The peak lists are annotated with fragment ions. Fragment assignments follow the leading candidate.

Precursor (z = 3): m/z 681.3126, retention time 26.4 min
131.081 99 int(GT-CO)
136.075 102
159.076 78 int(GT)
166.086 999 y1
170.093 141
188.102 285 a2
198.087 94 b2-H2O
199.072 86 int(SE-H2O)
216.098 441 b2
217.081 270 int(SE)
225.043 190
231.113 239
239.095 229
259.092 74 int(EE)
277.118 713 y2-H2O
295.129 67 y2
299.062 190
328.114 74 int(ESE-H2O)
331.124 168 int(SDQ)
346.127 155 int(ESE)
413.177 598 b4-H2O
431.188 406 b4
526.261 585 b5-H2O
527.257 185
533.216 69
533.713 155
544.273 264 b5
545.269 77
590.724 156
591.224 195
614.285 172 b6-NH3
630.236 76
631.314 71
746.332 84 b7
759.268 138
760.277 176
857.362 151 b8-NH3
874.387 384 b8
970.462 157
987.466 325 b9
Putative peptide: (+57.02)-SANTISDQLLGTGSESEEF [more likely than not]
Neutral mass: 2040.916 Da

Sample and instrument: The sample comes from Mus musculus. Ni-NTA-purified ADAMTSL2-Myc-6xHis denatured in urea, reduced with TCEP, alkylated with iodoacetamide, digested with trypsin or chymotrypsin, ZipTip desalted; nano-LC C18 30 min gradient, Q Exactive positive mode, top-10 HCD data-dependent MS/MS. The sample: strain: HEK293T (expression host); material: purified recombinant ADAMTSL2-Myc-6xHis protein. Proteolytic enzyme: chymotrypsin. Instrument: Q Exactive (fragmentation by HCD).